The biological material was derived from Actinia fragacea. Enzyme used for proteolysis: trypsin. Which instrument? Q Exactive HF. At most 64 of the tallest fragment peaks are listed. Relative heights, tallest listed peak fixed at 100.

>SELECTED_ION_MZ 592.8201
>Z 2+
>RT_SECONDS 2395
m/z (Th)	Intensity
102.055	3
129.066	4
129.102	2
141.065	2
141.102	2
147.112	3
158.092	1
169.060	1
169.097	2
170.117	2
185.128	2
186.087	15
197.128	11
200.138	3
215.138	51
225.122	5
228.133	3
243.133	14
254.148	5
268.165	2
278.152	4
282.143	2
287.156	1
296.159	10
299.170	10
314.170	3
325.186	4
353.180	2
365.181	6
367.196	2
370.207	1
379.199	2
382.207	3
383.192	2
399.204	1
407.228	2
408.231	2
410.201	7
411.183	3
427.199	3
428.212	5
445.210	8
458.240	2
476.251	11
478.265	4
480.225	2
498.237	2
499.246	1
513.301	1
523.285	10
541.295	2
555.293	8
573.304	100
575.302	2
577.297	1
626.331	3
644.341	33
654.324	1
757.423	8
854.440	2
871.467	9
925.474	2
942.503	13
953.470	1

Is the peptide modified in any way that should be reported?
No, none to report.

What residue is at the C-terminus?
Lysine, i.e. K.

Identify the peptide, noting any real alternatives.
EIANLAPPTMK, probability 99%

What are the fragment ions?
- 147.112: y1
- 278.152: y2
- 379.199: y3
- 476.251: y4
- 573.304: y5
- 287.156: y5²⁺
- 644.341: y6
- 757.423: y7
- 871.467: y8
- 942.503: y9
- 243.133: b2
- 314.170: b3
- 428.212: b4
- 541.295: b5
- 129.102: y1-H2O
- 458.240: y4-H2O
- 555.293: y5-H2O
- 626.331: y6-H2O
- 370.207: y7-H2O²⁺
- 854.440: y8-NH3
- 925.474: y9-NH3
- 225.122: b2-H2O
- 296.159: b3-H2O
- 410.201: b4-H2O
- 411.183: b4-NH3
- 523.285: b5-H2O
- 102.055: a1
- 215.138: a2
- 513.301: a5
- 141.102: internal-AP-CO
- 158.092: internal-AN-CO
- 169.097: internal-AP
- 185.128: internal-IA
- 186.087: internal-AN
- 200.138: internal-NL-CO
- 228.133: internal-NL
- 299.170: internal-IAN
- 367.196: internal-APPT
- 427.199: internal-PPTM

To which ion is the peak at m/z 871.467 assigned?
The signal at m/z 871.467 corresponds to y8, namely the last 8 residues (NLAPPTMK), charge 1+.

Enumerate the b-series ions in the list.
b2, b3, b4 and b5.

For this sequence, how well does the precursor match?
Against the calculated m/z of 592.8208, the error is -1.2 ppm.